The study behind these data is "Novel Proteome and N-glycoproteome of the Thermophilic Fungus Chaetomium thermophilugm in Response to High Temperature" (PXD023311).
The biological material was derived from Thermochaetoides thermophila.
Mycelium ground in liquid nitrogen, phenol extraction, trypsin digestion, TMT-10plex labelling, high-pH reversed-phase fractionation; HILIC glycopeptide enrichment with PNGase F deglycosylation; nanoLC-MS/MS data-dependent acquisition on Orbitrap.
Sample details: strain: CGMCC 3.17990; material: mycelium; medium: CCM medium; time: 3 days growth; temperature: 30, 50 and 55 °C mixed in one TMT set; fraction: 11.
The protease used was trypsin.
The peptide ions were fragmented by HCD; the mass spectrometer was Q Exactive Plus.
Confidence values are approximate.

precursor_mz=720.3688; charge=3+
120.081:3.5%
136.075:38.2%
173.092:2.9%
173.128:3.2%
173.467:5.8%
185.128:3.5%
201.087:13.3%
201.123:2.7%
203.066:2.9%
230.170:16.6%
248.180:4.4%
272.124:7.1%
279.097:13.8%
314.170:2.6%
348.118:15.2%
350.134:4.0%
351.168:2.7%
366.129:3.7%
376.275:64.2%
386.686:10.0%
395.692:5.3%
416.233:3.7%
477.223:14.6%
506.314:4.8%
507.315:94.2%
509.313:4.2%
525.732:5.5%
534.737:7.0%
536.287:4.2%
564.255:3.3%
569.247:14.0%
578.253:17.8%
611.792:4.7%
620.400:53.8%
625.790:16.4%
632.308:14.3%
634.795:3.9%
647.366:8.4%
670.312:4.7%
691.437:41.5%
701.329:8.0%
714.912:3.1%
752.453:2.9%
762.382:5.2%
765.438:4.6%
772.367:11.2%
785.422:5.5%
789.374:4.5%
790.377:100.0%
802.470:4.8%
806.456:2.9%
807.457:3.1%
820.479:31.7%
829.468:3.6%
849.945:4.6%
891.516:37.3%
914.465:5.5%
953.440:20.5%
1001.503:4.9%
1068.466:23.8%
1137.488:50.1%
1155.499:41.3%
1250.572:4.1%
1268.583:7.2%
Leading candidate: (+229.16)-ADTDSAYDSIAEALMK(+229.16)
ID confidence: confident
Chemical formula: C87[13C]8H153N19[15N]2O33S; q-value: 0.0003; From protein: Proline dehydrogenase (CTHT_0074640, G0SI62); Residues: 238-253; Protein's organism: Chaetomium thermophilum; Neutral mass: 2158.085 Da; Residues whose order the peaks leave open: A1-D2, T3-D4, S5-A6
What each peak is: 136.075 (imm Y), 173.092 (internal AE-CO), 173.128 (internal SI-CO), 185.128 (internal IA), 201.087 (internal AE), 201.123 (internal SI), 203.066 (internal DS), 230.170 (intact tag), 272.124 (internal AEA), 279.097 (internal YD), 314.170 (internal IAE), 348.118 (internal YDS-H2O), 350.134 (internal AYD), 366.129 (internal YDS), 376.275 (y1), 416.233 (b2), 507.315 (y2), 620.400 (y3), 632.308 (b4), 691.437 (y4), 701.329 (b5-H2O), 762.382 (a6), 772.367 (b6-H2O), 790.377 (b6), 802.470 (y5-H2O), 820.479 (y5), 891.516 (y6), 953.440 (b7), 1068.466 (b8), 1137.488 (b9-H2O), 1155.499 (b9), 1250.572 (b10-H2O), 1268.583 (b10)